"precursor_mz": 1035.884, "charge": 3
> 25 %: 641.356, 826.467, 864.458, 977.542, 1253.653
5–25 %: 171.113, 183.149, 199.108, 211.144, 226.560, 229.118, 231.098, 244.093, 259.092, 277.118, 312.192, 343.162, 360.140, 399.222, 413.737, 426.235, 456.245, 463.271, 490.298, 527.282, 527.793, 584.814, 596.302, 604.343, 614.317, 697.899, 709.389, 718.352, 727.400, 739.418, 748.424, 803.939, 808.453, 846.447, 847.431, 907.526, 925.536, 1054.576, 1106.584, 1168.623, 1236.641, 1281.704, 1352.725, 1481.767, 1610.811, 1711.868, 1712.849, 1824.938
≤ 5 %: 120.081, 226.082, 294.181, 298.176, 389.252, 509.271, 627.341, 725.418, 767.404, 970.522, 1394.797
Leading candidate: PTLSGASIVVENLLTEEVFELPYNTNKK (prob. 0.55); alternatively TPLSGASIVVENLLTEEVFELPYNTNKK (prob. 0.20); alternatively another sequence or form (prob. 0.25)
The peaks leave doubt about the order of one residue pair.
Neutral mass: 3104.630 Da
Matched peaks, assuming the first: 864.46 -> y7, 1253.65 -> y10, 977.54 -> y8, 826.47 -> b9, 1106.58 -> y9, 1711.87 -> y14, 925.54 -> b10, 1168.62 -> b12, 199.11 -> b2, 171.11 -> a2, 1352.73 -> y11, 360.14 -> internal-TEE, 1281.70 -> b13, 312.19 -> b3, 1481.77 -> y12, 727.40 -> b8, 1054.58 -> b11, 847.43 -> y7-NH3, 1610.81 -> y13, 709.39 -> b8-H2O, 244.09 -> internal-EN, 718.35 -> internal-PYNTNK, 343.16 -> internal-VEN, 604.34 -> y5, 231.10 -> internal-TE, 808.45 -> b9-H2O, 399.22 -> b4, 1824.94 -> y15, 490.30 -> y4, 277.12 -> internal-FE, 183.15 -> internal-LP-CO, 527.28 -> b6, 614.32 -> b7, 596.30 -> b7-H2O, 229.12 -> internal-VE, 456.25 -> b5, 259.09 -> internal-EE, 211.14 -> internal-LP, 907.53 -> b10-H2O, 846.45 -> y7-H2O, 1394.80 -> b14, 120.08 -> Imm-F, 294.18 -> b3-H2O, 509.27 -> b6-H2O, 389.25 -> y3, 226.08 -> internal-EN-H2O, 767.40 -> y6

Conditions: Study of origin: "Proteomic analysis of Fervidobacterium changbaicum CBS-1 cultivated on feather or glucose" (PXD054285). Species sampled: Fervidobacterium changbaicum. Sample conditions: strain: CBS-1; genome: CP026721. The proteins underwent trypsin digestion. Acquisition was done on Orbitrap Exploris 480.